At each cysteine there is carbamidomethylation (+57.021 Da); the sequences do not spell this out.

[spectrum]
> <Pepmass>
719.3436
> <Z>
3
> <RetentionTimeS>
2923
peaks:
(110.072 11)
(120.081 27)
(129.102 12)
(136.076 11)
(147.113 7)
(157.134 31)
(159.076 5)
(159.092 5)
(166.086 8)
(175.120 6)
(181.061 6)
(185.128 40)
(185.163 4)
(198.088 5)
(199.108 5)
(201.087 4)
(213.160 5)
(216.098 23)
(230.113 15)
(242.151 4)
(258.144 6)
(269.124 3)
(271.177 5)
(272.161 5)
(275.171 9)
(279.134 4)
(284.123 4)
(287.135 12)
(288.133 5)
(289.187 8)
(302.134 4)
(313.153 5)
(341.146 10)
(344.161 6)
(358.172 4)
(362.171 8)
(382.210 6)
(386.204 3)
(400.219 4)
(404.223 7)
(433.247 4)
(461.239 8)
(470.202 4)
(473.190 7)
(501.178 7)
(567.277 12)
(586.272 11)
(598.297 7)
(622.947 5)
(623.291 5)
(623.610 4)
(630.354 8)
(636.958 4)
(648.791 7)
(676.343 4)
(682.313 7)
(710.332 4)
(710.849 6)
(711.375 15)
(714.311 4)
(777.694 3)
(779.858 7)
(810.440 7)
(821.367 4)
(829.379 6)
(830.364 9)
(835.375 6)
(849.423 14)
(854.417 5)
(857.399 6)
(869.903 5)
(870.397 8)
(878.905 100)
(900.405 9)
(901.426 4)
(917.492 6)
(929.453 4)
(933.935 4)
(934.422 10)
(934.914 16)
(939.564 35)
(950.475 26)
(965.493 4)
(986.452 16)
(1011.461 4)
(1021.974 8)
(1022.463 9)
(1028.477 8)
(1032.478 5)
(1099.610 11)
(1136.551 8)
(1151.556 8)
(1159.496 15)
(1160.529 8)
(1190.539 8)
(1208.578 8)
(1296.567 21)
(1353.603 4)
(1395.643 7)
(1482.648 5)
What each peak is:
ion	m/z
y1 +K	147.113
y2 +Q	275.171
y4 +YE	567.277
y5 +D	682.313
y6 +F	829.379
y7 +A	900.405
y8 +Q	1028.477
y9 +M	1159.496
y10 +H	1296.567
y10++	648.791
y11 +V	1395.643
y12++ +Y	779.858
y13++ +T	830.364
y14++ +P	878.905
y16++ +SQ	986.452
y17++ +A	1021.974
b2 +LA	185.128
b3 +S	272.161
b4 +Q	400.219
y1-H2O	129.102
y2-NH3	258.144
y3-H2O	386.204
y8-NH3	1011.461
y13-H2O++	821.367
y14-H2O++	869.903
y14-NH3++	870.397
y15-H2O++	933.935
y15-NH3++	934.422
b4-H2O	382.210
a2	157.134
AS internal	159.076
SQ-H2O internal	198.088
PT internal	199.108
SQ internal	216.098
ASQ-H2O internal	269.124
ASQ internal	287.135
SQP internal	313.153
PTY-H2O internal	344.161
PTY internal	362.171
PTYV internal	461.239
PTYVH internal	598.297
H immonium	110.072
F immonium	120.081
Y immonium	136.076
Suggested sequence: LASQPTYVHMQAFDYEQK (high, 99%)
Molecular formula: C97H142N24O30S; Precursor error: +2.1 ppm; Intensity explained: 56%; Bond coverage: 16 of 17; From protein: Protein bicaudal C homolog 1 (Bicc1, Q99MQ1); Taxon: Mus musculus; Neutral mass: 2155.009 Da

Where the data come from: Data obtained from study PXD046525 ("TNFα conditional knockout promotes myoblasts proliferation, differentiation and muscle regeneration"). The sample comes from Mus musculus. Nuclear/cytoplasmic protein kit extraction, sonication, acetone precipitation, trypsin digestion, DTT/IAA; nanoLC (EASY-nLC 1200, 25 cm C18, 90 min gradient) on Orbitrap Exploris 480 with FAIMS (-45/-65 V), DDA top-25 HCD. Sample details: material: primary myoblasts; genotype: floxed control (Tnf flox); time: 2 days differentiation; extract: cytoplasmic protein fraction. Enzyme used for proteolysis: trypsin. For these measurements the instrument was Orbitrap Exploris 480 and fragmentation was done by HCD.